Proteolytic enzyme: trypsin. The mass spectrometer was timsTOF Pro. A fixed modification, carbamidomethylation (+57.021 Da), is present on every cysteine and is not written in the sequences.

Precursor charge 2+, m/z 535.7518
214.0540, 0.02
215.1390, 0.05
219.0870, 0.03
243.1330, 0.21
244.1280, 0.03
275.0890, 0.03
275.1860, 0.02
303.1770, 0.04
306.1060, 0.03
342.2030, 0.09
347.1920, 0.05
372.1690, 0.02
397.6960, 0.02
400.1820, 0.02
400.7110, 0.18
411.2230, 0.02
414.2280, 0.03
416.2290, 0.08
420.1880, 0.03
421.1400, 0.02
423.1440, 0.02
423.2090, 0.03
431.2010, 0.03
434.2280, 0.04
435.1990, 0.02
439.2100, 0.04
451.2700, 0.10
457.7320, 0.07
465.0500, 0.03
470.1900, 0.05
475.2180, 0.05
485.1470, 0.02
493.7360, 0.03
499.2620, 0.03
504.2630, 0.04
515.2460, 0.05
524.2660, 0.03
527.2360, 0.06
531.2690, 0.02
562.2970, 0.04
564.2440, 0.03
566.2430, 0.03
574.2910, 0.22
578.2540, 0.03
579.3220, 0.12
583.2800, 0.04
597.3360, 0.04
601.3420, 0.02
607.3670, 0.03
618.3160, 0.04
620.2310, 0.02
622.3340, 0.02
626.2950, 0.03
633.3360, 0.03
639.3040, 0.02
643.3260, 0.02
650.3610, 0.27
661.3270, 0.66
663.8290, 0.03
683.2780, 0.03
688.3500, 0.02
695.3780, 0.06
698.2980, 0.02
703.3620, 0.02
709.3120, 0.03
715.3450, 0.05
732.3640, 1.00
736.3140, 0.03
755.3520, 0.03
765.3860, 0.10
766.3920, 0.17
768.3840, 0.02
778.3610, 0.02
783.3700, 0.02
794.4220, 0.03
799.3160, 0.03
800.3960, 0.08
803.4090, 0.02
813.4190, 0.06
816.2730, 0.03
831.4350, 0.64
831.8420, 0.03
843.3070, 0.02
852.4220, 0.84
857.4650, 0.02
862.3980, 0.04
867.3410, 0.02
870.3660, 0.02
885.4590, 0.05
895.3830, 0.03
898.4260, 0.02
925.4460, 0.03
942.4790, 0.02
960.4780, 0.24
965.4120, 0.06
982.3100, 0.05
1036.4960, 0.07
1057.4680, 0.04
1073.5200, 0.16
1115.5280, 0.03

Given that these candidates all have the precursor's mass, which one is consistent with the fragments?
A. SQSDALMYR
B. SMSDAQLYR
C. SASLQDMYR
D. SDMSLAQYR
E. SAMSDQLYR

Choose B, SMSDAQLYR. The b and y ion matches total 1 for A, 8 for B, 0 for C, 2 for D and 3 for E.

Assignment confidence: 0.98
Interpreted peaks: b3 = 306.1060; b4 = 421.1400; y3 = 451.2700; parent-NH3^2+ = 527.2360; y4-NH3 = 562.2970; y4 = 579.3220; b6 = 620.2310; y5-NH3 = 633.3360; y5 = 650.3610; y6 = 765.3860; y7 = 852.4220